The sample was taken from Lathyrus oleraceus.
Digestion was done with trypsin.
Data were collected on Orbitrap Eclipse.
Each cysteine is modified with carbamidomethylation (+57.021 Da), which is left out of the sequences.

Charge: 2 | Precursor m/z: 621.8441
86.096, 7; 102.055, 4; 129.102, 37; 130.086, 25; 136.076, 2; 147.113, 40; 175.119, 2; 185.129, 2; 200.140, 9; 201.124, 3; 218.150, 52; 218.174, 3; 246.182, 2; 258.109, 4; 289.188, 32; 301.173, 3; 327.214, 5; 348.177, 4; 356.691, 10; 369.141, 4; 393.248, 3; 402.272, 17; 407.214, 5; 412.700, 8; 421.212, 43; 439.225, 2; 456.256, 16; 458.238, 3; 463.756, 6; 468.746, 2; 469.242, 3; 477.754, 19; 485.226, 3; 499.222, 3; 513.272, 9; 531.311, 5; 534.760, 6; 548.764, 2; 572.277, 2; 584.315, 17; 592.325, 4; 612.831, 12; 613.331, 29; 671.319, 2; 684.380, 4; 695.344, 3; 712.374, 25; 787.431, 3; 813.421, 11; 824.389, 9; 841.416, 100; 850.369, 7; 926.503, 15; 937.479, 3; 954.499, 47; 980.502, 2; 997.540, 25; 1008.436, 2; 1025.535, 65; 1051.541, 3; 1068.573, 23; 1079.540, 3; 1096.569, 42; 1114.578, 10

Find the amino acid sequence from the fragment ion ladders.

Precursor (2+) at m/z 621.8441: neutral mass 1241.674 Da.

With water plus a proton (19.018) as the starting point, the y ladder from the C-terminus reads:
y1 147.113: +128.095 = K
y2 218.150: +71.037 = A
y3 289.188: +71.038 = A
y4 402.272: +113.084 = L/I
y5 531.311: +129.039 = E
y7 787.431: +256.120 = a mass that would fit Q + Q
The gap from the last y ion to the whole peptide (MH+) is 455.25, which corresponds to residues not identified by this step

b series | from N-terminus | start H+ (1.007):
b(n) 327.214: +326.207 = residues not identified by this step
b(n) 456.256: +129.042 = E
b(n) 584.315: +128.059 = Q
b(n) 712.374: +128.059 = Q
b(n) 841.416: +129.042 = E
b(n) 954.499: +113.083 = L/I
b(n) 1025.535: +71.036 = A
b(n) 1096.569: +71.034 = A
How far from the last b ion to MH+ minus water? 128.10 = K

What the steps support is (326.207 Da)EQQELAAK; they leave the rest open. L is written for L/I.

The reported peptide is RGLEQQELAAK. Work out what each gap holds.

326.207 = RGL (calculated 326.207)
Its calculated mass is 1241.673 Da, and the precursor gives 1241.674.

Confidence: 0.99
Ions assigned:
86.096 immonium L/I
102.055 immonium E
129.102 y1-H2O
130.086 y1-NH3
147.113 y1
185.129 LA internal
200.140 y2-H2O
201.124 y2-NH3
218.150 y2
258.109 EQ internal
289.188 y3
327.214 b3
348.177 b6-NH3²⁺
356.691 b6²⁺
402.272 y4
412.700 b7-NH3²⁺
421.212 b7²⁺
439.225 b4-NH3
456.256 b4
468.746 b8-H2O²⁺
469.242 b8-NH3²⁺
477.754 b8²⁺
513.272 b9²⁺
531.311 y5
584.315 b5
613.331 parent-NH3²⁺
684.380 a6
695.344 b6-NH3
712.374 b6
787.431 y7
813.421 a7
824.389 b7-NH3
841.416 b7
926.503 a8
937.479 b8-NH3
954.499 b8
997.540 a9
1025.535 b9
1068.573 y10-H2O
1079.540 b10-NH3
1096.569 b10